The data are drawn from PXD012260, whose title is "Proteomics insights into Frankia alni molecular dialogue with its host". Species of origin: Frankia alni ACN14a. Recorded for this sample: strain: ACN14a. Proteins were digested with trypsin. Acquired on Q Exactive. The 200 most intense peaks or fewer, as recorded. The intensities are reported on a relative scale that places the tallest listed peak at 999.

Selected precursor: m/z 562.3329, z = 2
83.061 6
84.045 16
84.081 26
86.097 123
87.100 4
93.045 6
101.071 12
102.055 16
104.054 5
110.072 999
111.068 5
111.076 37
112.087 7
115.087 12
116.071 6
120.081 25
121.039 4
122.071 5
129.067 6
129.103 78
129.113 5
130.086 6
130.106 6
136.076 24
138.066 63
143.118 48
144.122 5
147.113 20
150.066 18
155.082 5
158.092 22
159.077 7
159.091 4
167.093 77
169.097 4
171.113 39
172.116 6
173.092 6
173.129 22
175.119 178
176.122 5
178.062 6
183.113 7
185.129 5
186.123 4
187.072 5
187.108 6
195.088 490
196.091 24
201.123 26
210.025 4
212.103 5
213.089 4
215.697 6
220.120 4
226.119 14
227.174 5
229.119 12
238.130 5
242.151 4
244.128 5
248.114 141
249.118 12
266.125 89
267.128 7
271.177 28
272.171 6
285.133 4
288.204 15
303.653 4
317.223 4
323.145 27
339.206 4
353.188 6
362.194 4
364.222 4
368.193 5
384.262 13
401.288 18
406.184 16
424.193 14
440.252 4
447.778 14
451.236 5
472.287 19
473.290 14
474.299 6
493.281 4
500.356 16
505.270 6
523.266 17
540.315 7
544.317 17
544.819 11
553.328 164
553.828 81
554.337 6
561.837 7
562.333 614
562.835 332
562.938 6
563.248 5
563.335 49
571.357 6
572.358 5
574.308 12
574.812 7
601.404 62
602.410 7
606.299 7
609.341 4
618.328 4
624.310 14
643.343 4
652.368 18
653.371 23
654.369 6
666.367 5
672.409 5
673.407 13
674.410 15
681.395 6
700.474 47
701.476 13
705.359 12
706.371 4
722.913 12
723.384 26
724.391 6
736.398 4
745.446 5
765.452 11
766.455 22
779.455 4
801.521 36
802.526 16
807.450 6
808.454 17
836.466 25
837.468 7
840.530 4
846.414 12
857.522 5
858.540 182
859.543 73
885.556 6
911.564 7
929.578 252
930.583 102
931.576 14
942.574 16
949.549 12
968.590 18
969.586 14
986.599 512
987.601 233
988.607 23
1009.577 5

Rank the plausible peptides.
HGAGTVTVLLR (prob. 0.99)

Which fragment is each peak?
175.12 y1; 288.20 y2; 401.29 y3; 500.36 y4; 601.40 y5; 700.47 y6; 801.52 y7; 858.54 y8; 929.58 y9; 986.60 y10; 195.09 b2; 266.13 b3; 323.15 b4; 424.19 b5; 523.27 b6; 624.31 b7; 723.38 b8; 362.19 b8^2; 836.47 b9; 949.55 b10; 158.09 y1-17; 271.18 y2-17; 384.26 y3-17; 840.53 y8-18; 911.56 y9-18; 968.59 y10-18; 248.11 b3-18; 406.18 b5-18; 606.30 b7-18; 303.65 b7-18^2; 353.19 b8-18^2; 167.09 a2; 238.13 a3; 553.33 precursor-18^2; 562.33 precursor^2; 101.07 internal GA-28; 129.07 internal GA; 159.08 internal GT; 173.13 internal TV-28; 183.11 internal TV-18; 201.12 internal TV; 227.17 internal LL; 86.10 Imm-L/I; 110.07 Imm-H; 112.09 Imm-R-17; 129.11 Imm-R; 87.10 Imm-L/I 13C; 111.08 Imm-H 13C; 176.12 y1 13C; 196.09 b2 13C; 249.12 b3-18 13C; 267.13 b3 13C; 553.83 precursor-18^2 13C; 562.84 precursor^2 13C; 563.34 precursor^2 13C2; 602.41 y5 13C; 701.48 y6 13C; 724.39 b8 13C; 802.53 y7 13C; 837.47 b9 13C; 859.54 y8 13C; 930.58 y9 13C; 969.59 y10-18 13C; 987.60 y10 13C; 988.61 y10 13C2